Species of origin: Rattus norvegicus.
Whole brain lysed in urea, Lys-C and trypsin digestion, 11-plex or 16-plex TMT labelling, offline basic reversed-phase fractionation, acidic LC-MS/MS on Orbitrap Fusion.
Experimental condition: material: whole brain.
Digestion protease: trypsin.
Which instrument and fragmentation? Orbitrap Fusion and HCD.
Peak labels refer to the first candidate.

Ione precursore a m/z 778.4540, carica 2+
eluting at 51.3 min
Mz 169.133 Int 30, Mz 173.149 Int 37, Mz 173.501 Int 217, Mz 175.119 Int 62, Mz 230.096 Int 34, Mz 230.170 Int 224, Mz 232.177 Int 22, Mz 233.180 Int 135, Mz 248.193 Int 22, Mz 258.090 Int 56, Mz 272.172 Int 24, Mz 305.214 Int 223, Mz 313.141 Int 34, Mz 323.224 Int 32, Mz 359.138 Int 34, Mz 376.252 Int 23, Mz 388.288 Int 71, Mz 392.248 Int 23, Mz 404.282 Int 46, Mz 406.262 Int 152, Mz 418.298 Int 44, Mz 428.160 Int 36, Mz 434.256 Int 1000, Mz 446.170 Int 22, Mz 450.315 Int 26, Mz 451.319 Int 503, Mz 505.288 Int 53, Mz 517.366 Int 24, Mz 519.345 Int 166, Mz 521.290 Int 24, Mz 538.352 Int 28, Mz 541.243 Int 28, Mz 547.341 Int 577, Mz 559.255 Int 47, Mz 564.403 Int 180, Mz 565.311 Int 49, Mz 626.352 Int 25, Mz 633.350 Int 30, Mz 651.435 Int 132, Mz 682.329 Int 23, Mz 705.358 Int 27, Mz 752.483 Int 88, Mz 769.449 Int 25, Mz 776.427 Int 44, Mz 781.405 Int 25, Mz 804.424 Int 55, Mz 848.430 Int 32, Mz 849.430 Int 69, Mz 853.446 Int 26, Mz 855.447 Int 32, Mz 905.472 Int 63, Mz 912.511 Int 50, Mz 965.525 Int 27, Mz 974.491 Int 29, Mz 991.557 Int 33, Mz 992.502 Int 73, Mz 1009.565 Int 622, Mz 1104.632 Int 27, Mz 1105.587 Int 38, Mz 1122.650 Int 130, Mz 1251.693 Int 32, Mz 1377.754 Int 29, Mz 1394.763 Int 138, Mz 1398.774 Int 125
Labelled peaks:
230.096	PC[Carbamidomethyl]-CO internal
258.090	PC[Carbamidomethyl] internal
305.214	whole tag
359.138	PC[Carbamidomethyl]T internal
406.262	a1
434.256	b1
446.170	PC[Carbamidomethyl]TS internal
451.319	y1
505.288	y6 2+
519.345	a2
547.341	b2
559.255	PC[Carbamidomethyl]TSL internal
564.403	y2
651.435	y3
752.483	y4
769.449	p-H2O 2+
776.427	a4
804.424	b4
905.472	b5
912.511	y5
974.491	b6-H2O
991.557	y6-H2O
992.502	b6
1009.565	y6
1104.632	y7-H2O
1105.587	b7
1122.650	y7
Peptide: [TMTpro]-ELPC[Carbamidomethyl]TSLK[TMTpro]
ID confidence: high
Mods: a TMTpro tag on the N-terminus, carbamidomethylation on C4 and a TMTpro tag on K8
Calculated mass: 1554.8937 Da
Mass error: -0.1 ppm
Intensity explained: 70%
Protein's organism: Rattus norvegicus
Residues the ladder does not order: none